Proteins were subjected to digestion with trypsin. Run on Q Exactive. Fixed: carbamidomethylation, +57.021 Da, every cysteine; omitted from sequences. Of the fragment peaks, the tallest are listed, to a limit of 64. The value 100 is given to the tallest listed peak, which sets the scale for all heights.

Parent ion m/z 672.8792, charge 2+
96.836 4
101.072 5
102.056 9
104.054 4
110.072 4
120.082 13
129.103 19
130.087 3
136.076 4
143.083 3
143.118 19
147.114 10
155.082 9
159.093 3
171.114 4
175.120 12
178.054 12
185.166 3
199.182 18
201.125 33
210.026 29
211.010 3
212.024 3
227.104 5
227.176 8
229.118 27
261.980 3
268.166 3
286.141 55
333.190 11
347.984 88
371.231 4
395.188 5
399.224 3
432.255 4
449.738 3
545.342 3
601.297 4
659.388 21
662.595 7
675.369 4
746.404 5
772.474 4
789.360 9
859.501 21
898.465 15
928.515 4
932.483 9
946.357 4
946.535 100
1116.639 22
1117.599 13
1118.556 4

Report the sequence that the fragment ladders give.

Charge 2+ and m/z 672.8792 put the neutral mass of the precursor at 1343.744 Da.

Stepping through the y ions from the C-terminus, beginning from water plus a proton (19.018):
y1 175.120: +156.102 = R
y3 333.190: +158.070 = a gap that fits A + S, or G + T (order open)
y4 432.255: +99.065 = V
y5 545.342: +113.087 = L/I
y6 659.388: +114.046 = N
y7 772.474: +113.086 = L/I
y8 859.501: +87.027 = S
y9 946.535: +87.034 = S
y11 1116.639: +170.104 = a gap that fits A + V, or G + L/I (order open)
Beyond the last y ion, up to the whole peptide (MH+): 228.11 = a gap that fits D + L/I, or E + V, or M + P (order open)

b series read N-terminus first; origin at a proton (1.007):
b2 229.118: +228.111 = a gap that fits D + L/I, or E + V, or M + P (order open)
b3 286.141: +57.023 = G
b4 399.224: +113.083 = L/I

So far the sequence reads [228.111]GLSSLNLV[158.070]R, with masses in place of the unread parts. Mass does not tell L from I, so L stands for either.

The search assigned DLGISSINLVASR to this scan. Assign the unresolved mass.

The gap of 228.111 is DL, calculated 228.111.
The gap of 158.070 is AS, calculated 158.069.
The whole peptide comes to 1343.741 Da, against 1343.744 measured.

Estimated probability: 99%
Annotation: internal LG-CO 143.12, internal LG 171.11, y_1 175.12, a_2 201.13, b_2 229.12, b_3 286.14, y_3 333.19, a_4 371.23, b_4 399.22, y_4 432.26, y_5 545.34, y_6 659.39, y_7 772.47, y_8 859.50, y_9-H2O 928.52, y_9 946.54, y_11 1116.64